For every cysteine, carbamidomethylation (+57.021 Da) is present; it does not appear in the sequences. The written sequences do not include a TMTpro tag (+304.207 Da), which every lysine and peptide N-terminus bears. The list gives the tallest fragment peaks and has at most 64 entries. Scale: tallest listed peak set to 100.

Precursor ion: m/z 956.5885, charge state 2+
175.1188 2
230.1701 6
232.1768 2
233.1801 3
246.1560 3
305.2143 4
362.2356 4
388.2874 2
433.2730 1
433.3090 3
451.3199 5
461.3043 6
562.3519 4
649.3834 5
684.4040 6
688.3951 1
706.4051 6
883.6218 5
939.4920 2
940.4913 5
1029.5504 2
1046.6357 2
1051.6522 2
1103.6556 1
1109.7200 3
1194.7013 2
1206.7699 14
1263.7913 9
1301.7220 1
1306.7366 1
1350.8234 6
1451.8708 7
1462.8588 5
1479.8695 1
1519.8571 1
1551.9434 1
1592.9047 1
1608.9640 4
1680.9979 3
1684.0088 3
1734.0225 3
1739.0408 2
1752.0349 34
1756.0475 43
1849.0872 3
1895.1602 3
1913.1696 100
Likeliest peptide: GVTSGPPEKK, 99%
Mods: only the fixed ones
Molecular formula: C67[13C]21H149N15[15N]6O24
Error: +0.7 ppm
Intensity explained: 25%
Backbone bonds with an ion: 8 of 9
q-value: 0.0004
Protein: Very long-chain specific acyl-CoA dehydrogenase, mitochondrial (ACADVL, A0A9F2RBI8)
Location: 303-312
Protein's organism: Python bivittatus
Observed mass: 1911.162 Da
Residues whose order the peaks leave open: P7-E8
Matched peaks: 451.3199 -> y1 | 883.6218 -> y2 | 1109.7200 -> y4 | 1206.7699 -> y5 | 1263.7913 -> y6 | 1350.8234 -> y7 | 1451.8708 -> y8 | 362.2356 -> b1 | 461.3043 -> b2 | 562.3519 -> b3 | 649.3834 -> b4 | 706.4051 -> b5 | 1029.5504 -> b8 | 688.3951 -> b5-H2O | 433.3090 -> a2 | 305.2143 -> cleaved tag

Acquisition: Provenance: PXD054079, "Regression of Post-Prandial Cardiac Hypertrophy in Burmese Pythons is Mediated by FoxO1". The sample analysed here came from Python bivittatus. Experimental condition: material: heart ventricle tissue; mixed: pooled feeding timepoints (TMT multiplex). Peptides were produced with trypsin as the protease. Recorded on Q Exactive HF-X. Multiply charged fragments may be listed at their singly charged m/z, since the data were charge-deconvoluted.